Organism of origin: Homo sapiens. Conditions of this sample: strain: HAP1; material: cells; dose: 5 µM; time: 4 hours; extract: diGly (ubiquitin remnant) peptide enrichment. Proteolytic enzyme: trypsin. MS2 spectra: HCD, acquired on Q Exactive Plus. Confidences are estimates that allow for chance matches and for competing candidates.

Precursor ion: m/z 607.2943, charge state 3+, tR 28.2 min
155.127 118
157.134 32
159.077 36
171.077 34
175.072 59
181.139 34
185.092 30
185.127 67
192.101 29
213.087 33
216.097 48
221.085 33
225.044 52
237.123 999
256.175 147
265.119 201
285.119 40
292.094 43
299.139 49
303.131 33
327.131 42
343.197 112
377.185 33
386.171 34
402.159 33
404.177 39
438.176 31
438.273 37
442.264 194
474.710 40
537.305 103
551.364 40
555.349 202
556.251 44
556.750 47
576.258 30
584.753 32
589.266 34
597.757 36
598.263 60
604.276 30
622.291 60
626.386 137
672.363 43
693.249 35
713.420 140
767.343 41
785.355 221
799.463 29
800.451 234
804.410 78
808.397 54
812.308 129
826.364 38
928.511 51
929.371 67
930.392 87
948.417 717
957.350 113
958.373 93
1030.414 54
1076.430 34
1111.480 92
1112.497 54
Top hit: SSQTSGTNEQSSAIVSAR(+10)
Posterior probability: 99%
PTMs: a heavy SILAC label on R18 | Molecular formula: C64[13C]6H120N20[15N]4O32 | Monoisotopic mass: 1818.8583 Da | Precursor error: +1.5 ppm | Explained intensity: 23% | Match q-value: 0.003 | From protein: General vesicular transport factor p115 (USO1, O60763) | Taxon: Homo sapiens | Precursor neutral mass: 1818.861 Da | Residues whose order the peaks leave open: S5-E9, S16-A17
Identified fragments: 175.072 [b2] | 185.127 [y1] | 285.119 [b3-18] | 303.131 [b3] | 343.197 [y3] | 386.171 [b4-18] | 402.159 [internal GTNE] | 404.177 [b4] | 442.264 [y4] | 555.349 [y5] | 626.386 [y6] | 713.420 [y7] | 800.451 [y8] | 928.511 [y9]